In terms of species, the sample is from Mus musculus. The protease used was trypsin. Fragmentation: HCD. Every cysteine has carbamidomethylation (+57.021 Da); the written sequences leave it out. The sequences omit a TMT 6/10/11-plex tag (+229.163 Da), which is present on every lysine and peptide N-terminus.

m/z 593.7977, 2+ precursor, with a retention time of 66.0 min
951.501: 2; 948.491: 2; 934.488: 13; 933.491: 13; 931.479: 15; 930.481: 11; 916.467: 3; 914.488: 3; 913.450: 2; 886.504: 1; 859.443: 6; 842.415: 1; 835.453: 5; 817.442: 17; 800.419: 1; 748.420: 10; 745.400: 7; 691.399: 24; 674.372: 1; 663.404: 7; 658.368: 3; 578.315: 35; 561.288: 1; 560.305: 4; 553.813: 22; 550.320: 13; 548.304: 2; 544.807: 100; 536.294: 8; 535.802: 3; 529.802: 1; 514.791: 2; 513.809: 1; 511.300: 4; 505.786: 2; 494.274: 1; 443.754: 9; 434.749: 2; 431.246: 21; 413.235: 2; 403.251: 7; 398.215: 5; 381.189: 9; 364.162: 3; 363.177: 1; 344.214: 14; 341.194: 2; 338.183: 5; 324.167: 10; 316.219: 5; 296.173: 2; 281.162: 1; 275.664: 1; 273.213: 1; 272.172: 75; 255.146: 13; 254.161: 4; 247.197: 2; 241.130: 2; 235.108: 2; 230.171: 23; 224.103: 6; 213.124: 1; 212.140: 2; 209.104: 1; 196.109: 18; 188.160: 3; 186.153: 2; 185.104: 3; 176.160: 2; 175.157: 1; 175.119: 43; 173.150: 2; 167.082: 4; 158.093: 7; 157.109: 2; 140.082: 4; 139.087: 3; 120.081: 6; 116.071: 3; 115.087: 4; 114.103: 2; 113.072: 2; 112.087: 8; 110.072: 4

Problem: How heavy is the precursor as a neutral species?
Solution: 1185.581 Da, where the mass equals 2 times (m/z − 1.00728).

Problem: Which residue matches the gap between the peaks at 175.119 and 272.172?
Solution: They sit 97.053 apart, and that matches proline (P) (residue mass 97.053).

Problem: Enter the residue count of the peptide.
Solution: 8 residues in total.

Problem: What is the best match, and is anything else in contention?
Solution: NSFLGS[+79.9663]PR (99%)

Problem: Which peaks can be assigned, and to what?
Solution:
mz,ion
175.119,y1
272.172,y2
344.214,b1
431.246,b2
578.315,b3
691.399,b4
748.420,b5
157.109,y1-H2O
158.093,y1-NH3
254.161,y2-H2O
255.146,y2-NH3
341.194,y3-H3PO4
398.215,y4-H3PO4
511.300,y5-H3PO4
658.368,y6-H3PO4
745.400,y7-H3PO4
413.235,b2-H2O
560.305,b3-H2O
561.288,b3-NH3
674.372,b4-NH3
817.442,b6-H3PO4
914.488,b7-H3PO4
316.219,a1
403.251,a2
550.320,a3
663.404,a4
544.807,parent-H3PO4++
235.108,int(SF)
112.087,imm(R-NH3)
120.081,imm(F)
230.171,whole tag